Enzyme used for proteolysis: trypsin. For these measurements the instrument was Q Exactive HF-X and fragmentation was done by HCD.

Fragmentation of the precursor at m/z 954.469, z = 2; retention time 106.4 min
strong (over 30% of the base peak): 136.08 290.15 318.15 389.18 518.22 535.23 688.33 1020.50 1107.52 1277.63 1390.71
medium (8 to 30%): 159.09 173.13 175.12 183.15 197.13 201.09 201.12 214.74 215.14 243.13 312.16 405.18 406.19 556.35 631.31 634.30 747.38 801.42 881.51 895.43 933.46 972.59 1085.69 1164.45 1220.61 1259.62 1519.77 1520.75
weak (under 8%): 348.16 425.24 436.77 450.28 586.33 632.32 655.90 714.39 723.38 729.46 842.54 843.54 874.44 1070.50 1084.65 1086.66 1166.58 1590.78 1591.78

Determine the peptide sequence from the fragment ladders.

The precursor sits at m/z 954.469 with charge 2+, so the neutral mass is 1906.923 Da.

Series: y; read from: C-terminus; start: water plus a proton (19.018):
y1 175.12: +156.10 = R
y3 406.19: +231.07 = perhaps C + Q (order unknown)
y4 535.23: +129.04 = E
y5 634.30: +99.07 = V
y6 747.38: +113.08 = L/I
y7 933.46: +186.08 = W
y8 1020.50: +87.04 = S
y9 1107.52: +87.02 = S
y10 1220.61: +113.09 = L/I
y11 1277.63: +57.02 = G
y12 1390.71: +113.08 = L/I
Last y -> MH+ (whole peptide): 517.22 = a stretch of undetermined residues

b series (read from the N-terminus; start 1.007, a proton):
b? 318.15: +317.14 = a stretch of undetermined residues
b? 389.18: +71.03 = A
b? 518.22: +129.04 = E
b? 631.31: +113.09 = L/I
b? 688.33: +57.02 = G
b? 801.42: +113.09 = L/I

Result: [317.14 Da]AELGLSSWLVE[231.07 Da]R, incomplete where a mass is shown. Mass does not tell L from I, so L stands for either.

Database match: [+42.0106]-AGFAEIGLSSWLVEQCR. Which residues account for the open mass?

[+42.0106]-AGF accounts for the 317.14 gap (calc. 317.138).
QC accounts for the 231.07 gap (calc. 231.068).
Its calculated mass is 1906.925 Da, and the precursor gives 1906.923.

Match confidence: near certain
Ions assigned: 175.12 -> y1; 406.19 -> y3; 535.23 -> y4; 634.30 -> y5; 747.38 -> y6; 933.46 -> y7; 1020.50 -> y8; 1107.52 -> y9; 1220.61 -> y10; 1277.63 -> y11; 1390.71 -> y12; 318.15 -> b3; 389.18 -> b4; 518.22 -> b5; 631.31 -> b6; 688.33 -> b7; 801.42 -> b8; 1259.62 -> y11-H2O; 290.15 -> a3; 173.13 -> LS-CO internal; 201.09 -> AE internal; 201.12 -> LS internal; 215.14 -> EI-CO internal; 243.13 -> EI internal; 348.16 -> FAE internal; 405.18 -> GFAE internal; 159.09 -> imm(W)